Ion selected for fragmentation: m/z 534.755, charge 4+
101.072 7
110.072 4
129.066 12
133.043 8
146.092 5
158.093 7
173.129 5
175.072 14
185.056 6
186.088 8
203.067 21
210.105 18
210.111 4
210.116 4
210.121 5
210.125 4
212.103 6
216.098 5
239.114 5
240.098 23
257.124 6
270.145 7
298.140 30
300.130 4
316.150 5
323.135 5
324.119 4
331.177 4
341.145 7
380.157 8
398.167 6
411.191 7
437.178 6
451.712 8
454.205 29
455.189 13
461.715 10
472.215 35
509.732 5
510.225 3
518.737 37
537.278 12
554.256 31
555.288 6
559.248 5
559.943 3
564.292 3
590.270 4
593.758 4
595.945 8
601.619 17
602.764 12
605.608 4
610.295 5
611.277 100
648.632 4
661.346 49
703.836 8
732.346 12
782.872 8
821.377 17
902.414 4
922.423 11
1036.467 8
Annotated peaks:
y4	564.29
y5	661.35
y5++	331.18
y6	821.38
y6++	411.19
y7	922.42
y7++	461.72
y8	1036.47
y8++	518.74
y9++	554.26
y10++	611.28
y8-H2O++	509.73
y8-NH3++	510.23
y10-NH3++	602.76
int. DSL-H2O	298.14
int. NAN	300.13
int. DSL	316.15
Imm-C(cam)	133.04
Putative peptide: (ac)-C(cam)LRDSLKNANTC(cam)PTC(cam)RK
How sure: fairly high, 90%
Modifications: acetylation on the N-terminus, carbamidomethylation on C1, carbamidomethylation on C12 and carbamidomethylation on C15
Molecular formula: C84H146N30O29S3
Calculated monoisotopic mass: 2135.0034 Da
Bond coverage: 7 of 16
Neutral mass: 2134.991 Da
Order not fixed by the main ion series: C1-K7, T14-K17

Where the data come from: Species of origin: Homo sapiens. For these spectra the fragmentation method was HCD.